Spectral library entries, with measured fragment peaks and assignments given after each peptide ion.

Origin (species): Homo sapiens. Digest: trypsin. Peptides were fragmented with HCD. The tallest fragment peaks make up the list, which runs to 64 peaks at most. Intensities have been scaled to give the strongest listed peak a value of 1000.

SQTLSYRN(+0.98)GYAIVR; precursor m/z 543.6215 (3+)
120.082   58
129.103   22
136.077   34 <imm(Y)>
175.120   42 <y1>
181.062   86
188.105   22 <a2>
199.073   56 <b2-NH3>
208.065   50
210.081   24
213.993   22
216.099   327 <b2>
231.020   22
255.021   39
275.010   21
288.042   33
299.137   31 <b3-H2O>
317.022   105
317.146   66 <b3>
379.713   26
412.222   23 <b4-H2O>
423.069   98
424.054   24
454.983   39
463.061   45
466.255   20
467.726   27
468.981   29
469.229   21
475.261   28
480.090   31
481.244   95
496.999   56
508.608   31
522.604   30
525.944   27
529.605   68
531.944   107
532.279   116
537.618   153 <precursor-H2O+++>
537.951   222 <precursor-NH3+++>
556.799   45 <y9++>
567.300   59
584.257   26
600.316   246 <y10++>
604.314   64
609.987   34
616.293   64
655.287   55
656.858   230 <y11++>
657.360   234 <y11++ isotope>
659.008   48
678.398   101 <y6>
698.378   35 <y12-H2O++>
698.882   53 <y12-H2O++ isotope>
707.382   1000 <y12++>
712.372   24
717.879   27
721.361   33
736.366   28
749.874   88
762.905   54 <y13-NH3++>
763.401   60 <y13-NH3++ isotope>
813.421   21
877.280   59
Confidence: 0.99

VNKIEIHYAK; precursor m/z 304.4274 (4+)
110.071   713 <imm(H)>
111.117   195
120.081   53
129.102   1000 <y1-H2O>
130.086   329 <y1-NH3>
136.075   605 <imm(Y)>
147.112   460 <y1>
184.108   181
198.123   103
199.168   104
200.139   51 <y2-H2O>
207.112   86
209.091   464
215.138   298 <internal IE-CO>
218.149   383 <y2>
224.175   119
226.118   290
243.132   160 <internal IE>
251.149   112 <y8++++>
252.170   201
259.240   128
259.638   309 <y4++>
273.133   94 <internal HY-CO>
287.236   112
294.181   86
301.129   310 <internal HY>
302.183   118
316.181   395 <y5++>
328.181   94
328.855   276
334.862   99
337.858   358
355.190   206
356.227   114 <internal NKI>
359.696   102
360.865   283
361.197   333
362.182   136 <internal EIH-H2O>
366.868   600
371.696   323 <y6-H2O++>
372.544   536 <y9+++>
380.190   174 <internal EIH>
380.700   99 <y6++>
381.212   876 <y3>
397.711   103
414.212   112 <internal IHY>
437.243   353 <y7++>
442.236   126
468.238   118
485.266   240
486.261   96
492.782   86 <y8-NH3++>
493.278   99 <internal IEIH>
494.299   170
501.296   167 <y8++>
506.283   237
518.271   393 <y4>
525.244   82
581.330   98
598.350   107
614.292   141
631.354   557 <y5>
760.400   440 <y6>
873.476   102 <y7>
Confidence: 0.99

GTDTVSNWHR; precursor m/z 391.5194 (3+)
110.071   26 <imm(H)>
113.071   124
130.065   11
131.074   13
131.082   161 <a2>
141.066   96 <b2-H2O>
144.065   75
149.023   1000
158.092   19 <y1-NH3>
159.076   93 <b2>
159.092   65 <imm(W)>
167.034   112
171.076   34
173.129   154 <internal TV-CO>
175.119   175 <y1>
189.087   94 <internal TD-CO>
199.072   67 <internal TD-H2O>
201.124   32 <internal TV>
217.082   128 <internal TD>
232.062   15
248.654   11
252.605   14
256.091   20 <b3-H2O>
270.145   64
278.126   11
283.322   13
298.140   84 <y4-NH3++>
306.654   28 <y4++>
312.177   141 <y2>
341.653   17 <y5-NH3++>
350.168   130 <y5++>
352.412   15
354.885   30
357.140   14 <b4-H2O>
360.393   13
368.162   13
379.845   16
385.854   13
399.705   49 <y6++>
450.226   16 <y7++>
498.258   165 <y3>
498.739   14 <y8-H2O++>
499.239   16 <y8-H2O++ isotope>
507.742   56 <y8++>
525.229   15
585.666   16
595.284   16
612.301   141 <y4>
616.331   16
681.314   21
682.301   57 <y5-NH3>
699.331   712 <y5>
798.401   128 <y6>
Confidence: 0.99

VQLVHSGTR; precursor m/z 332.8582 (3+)
110.072   747 <imm(H)>
112.088   27 <imm(R-NH3)>
116.071   22
117.103   256
120.081   123
129.103   194
130.086   58
136.076   46
147.113   111
158.093   56 <y1-NH3>
166.062   58
175.119   231 <y1>
185.165   230 <internal LV-CO>
187.108   27
194.082   85
196.145   208
197.129   168
199.181   80
204.134   21
209.140   65 <internal VH-CO>
211.108   110 <b2-NH3>
213.160   21 <internal LV>
214.155   239 <internal QL-CO>
218.995   41
220.108   27
224.140   195
225.098   80 <internal HS>
227.176   21
228.134   136 <b2>
237.135   104 <internal VH>
242.150   114 <internal QL>
245.069   95
246.990   55
247.993   73
254.012   62
256.003   55
259.140   25 <y2-NH3>
262.045   46
263.043   26
263.080   76
267.116   27
279.144   27 <y5++>
281.053   23
290.041   65
290.977   123
315.052   22
315.166   239
323.207   51 <b3-H2O>
341.219   93 <b3>
350.219   82 <internal LVH>
373.210   23
402.211   42 <y4-H2O>
420.221   1000 <y4>
430.205   69
433.255   76
461.248   81
470.261   22
516.245   23
539.271   81 <y5-H2O>
540.256   65 <y5-NH3>
548.286   24
557.279   834 <y5>
638.340   42 <y6-H2O>
656.347   396 <y6>
Confidence: 0.99

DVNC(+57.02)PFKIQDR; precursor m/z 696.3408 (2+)
101.071   55 <imm(Q)>
102.055   38
120.081   86 <imm(F)>
129.102   171
130.086   41
132.077   312
133.043   81 <imm(C(cam))>
136.075   90
147.112   64
158.092   44 <y1-NH3>
175.119   488 <y1>
187.107   569 <a2>
197.128   49
200.102   59
215.102   349 <b2>
215.138   229
225.097   50
234.144   37
243.133   79
245.128   42 <internal PF>
247.085   92 <internal NC(+57.02)-CO>
249.123   96
275.080   167 <internal NC(+57.02)>
277.118   93
288.202   324
290.145   71 <y2>
315.129   38
329.145   355 <b3>
346.171   292
358.175   51
373.222   106 <internal PFK>
418.203   223 <y3>
428.286   170
452.255   154 <y7++>
489.175   160 <b4>
504.277   49
523.264   49 <y8-H2O++>
523.761   54 <y8-NH3++>
531.288   255 <y4>
531.763   44
532.267   256 <y8++>
554.305   47
575.795   99
580.778   79 <y9-NH3++>
589.291   367 <y9++>
638.825   155 <y10++>
643.818   40
644.311   47
659.382   131 <y5>
687.832   124 <precursor-NH3++>
689.393   38
806.450   90 <y6>
816.454   42
836.460   83
863.387   38
886.482   38 <y7-NH3>
903.502   1000 <y7>
951.486   107
1015.550   55
1063.533   165 <y8>
1079.540   48
1150.583   88
1177.577   109 <y9>
1217.558   59 <b10>
Confidence: 0.99

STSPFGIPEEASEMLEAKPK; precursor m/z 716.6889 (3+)
116.072   123
120.081   204 <imm(F)>
129.102   206 <y1-H2O>
136.076   179
143.082   91
157.098   50
161.092   50 <a2>
171.076   314 <b2-H2O>
175.120   47
189.088   124 <b2>
199.108   45 <internal PE-CO>
201.124   123
217.135   142 <internal PF-CO>
227.103   106 <internal PE>
229.119   101
244.166   217 <y2>
245.130   61 <internal PF>
258.109   307 <b3-H2O>
269.161   55
302.150   311 <internal PFG>
372.262   57 <y3>
387.240   236
389.183   111 <internal SPFG>
415.236   286 <internal PFGI>
427.183   47 <internal PEEA>
443.302   45 <y4>
474.271   109
484.256   44
502.268   50
536.796   136
537.311   105
572.341   169 <y5>
624.986   357 <y17+++>
647.997   181
654.001   110 <y18+++>
685.429   177 <y6>
690.364   219
710.363   49
720.858   45 <y13-H2O++>
729.861   1000 <y13++>
730.641   47
769.429   46
786.417   47 <y14++>
797.474   52
803.440   100
814.907   215 <y15++>
815.421   194
816.459   123 <y7>
888.454   178 <y16++>
890.461   57
936.971   255 <y17++>
937.987   95
945.509   103 <y8>
980.493   104 <y18++>
981.483   46
990.530   126
1003.546   88
1032.538   113 <y9>
1072.587   137
1091.582   125
1103.574   107 <y10>
1215.572   47 <y11-NH3>
1232.629   57 <y11>
1458.720   496 <y13>
Confidence: 0.99